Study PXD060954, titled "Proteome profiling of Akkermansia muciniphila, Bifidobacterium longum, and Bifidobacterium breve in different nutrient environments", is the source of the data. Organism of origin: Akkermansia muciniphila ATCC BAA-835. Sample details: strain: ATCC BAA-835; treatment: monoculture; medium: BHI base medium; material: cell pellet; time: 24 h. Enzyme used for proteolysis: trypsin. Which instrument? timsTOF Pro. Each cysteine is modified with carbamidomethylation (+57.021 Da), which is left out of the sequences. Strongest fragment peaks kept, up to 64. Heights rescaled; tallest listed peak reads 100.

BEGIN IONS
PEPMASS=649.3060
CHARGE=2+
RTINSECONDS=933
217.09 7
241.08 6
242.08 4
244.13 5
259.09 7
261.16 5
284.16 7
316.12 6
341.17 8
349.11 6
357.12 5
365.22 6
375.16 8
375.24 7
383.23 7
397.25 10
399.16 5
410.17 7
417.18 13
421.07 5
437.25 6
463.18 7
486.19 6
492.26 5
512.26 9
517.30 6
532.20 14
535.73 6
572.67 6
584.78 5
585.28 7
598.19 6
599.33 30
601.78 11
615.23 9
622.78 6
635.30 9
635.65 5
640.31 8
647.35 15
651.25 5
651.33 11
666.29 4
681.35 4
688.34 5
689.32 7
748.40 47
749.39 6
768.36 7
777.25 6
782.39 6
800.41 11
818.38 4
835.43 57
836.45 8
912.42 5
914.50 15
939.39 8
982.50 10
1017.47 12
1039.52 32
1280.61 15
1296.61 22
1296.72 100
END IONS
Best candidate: EEGFSTCLINK (99%)
Modified residues: only the fixed ones | Chemical formula: C55H88N14O20S | Calculated monoisotopic mass: 1296.6020 Da | Precursor error: -3.5 ppm | Share of listed intensity explained: 32% | Bond coverage: 7 of 10 | Source protein: Methylmalonyl-CoA mutase (Amuc_1984, B2UNS9) | Protein's organism: Akkermansia muciniphila | Observed mass: 1296.597 Da | Peptide ends: one end was not made by the enzyme
Fragment assignments: 261.16 y2 | 647.35 y5 | 748.40 y6 | 835.43 y7 | 982.50 y8 | 1039.52 y9 | 584.78 y10(2+) | 259.09 b2 | 316.12 b3 | 463.18 b4 | 244.13 y2-NH3 | 241.08 b2-H2O | 532.20 b5-H2O | 640.31 p-H2O(2+) | 585.28 y10(2+)+i